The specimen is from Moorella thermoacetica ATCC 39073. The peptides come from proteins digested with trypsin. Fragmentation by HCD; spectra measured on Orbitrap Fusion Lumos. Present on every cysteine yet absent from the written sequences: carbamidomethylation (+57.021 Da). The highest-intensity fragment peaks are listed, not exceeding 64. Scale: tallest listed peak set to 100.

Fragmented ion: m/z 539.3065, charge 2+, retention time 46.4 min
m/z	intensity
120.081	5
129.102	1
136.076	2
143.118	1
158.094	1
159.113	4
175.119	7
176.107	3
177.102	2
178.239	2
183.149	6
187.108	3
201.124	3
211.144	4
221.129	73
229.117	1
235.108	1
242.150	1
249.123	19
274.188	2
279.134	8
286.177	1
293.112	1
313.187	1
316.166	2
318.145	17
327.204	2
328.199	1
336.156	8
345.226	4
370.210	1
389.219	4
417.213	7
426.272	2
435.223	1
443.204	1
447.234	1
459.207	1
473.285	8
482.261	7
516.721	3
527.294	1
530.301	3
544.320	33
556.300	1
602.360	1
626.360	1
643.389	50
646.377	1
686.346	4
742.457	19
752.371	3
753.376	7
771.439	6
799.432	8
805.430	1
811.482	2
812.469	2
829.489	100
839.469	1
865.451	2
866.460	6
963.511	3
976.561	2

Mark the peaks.
y1+ +R at 175.119, y2+ +V at 274.188, y3+ +A at 345.226, y4+ +Q at 473.285, y5+ +A at 544.320, y6+ +V at 643.389, y7+ +V at 742.457, y8+ +S at 829.489, y9+ +F at 976.561, b2+ +TF at 249.123, b3+ +S at 336.156, b4+ +V at 435.223, y1-NH3+ at 158.094, y3-NH3+ at 328.199, y5-NH3+ at 527.294, y6-NH3+ at 626.360, y8-H2O+ at 811.482, y8-NH3+ at 812.469, b3-H2O+ at 318.145, b4-H2O+ at 417.213, a2+ at 221.129, p-H2O++ at 530.301, int SV-CO at 159.113, int SV at 187.108, int FS at 235.108, int SVV at 286.177, int VAQA at 370.210, imm F at 120.081

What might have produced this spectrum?
TFSVVAQAVR
Certainty: 0.99

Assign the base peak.
m/z 829.489 is identified as y8+, representing the last 8 residues (SVVAQAVR), charge 1+.

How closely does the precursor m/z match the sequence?
Compared with the calculated m/z (539.3062), the error amounts to +0.6 ppm.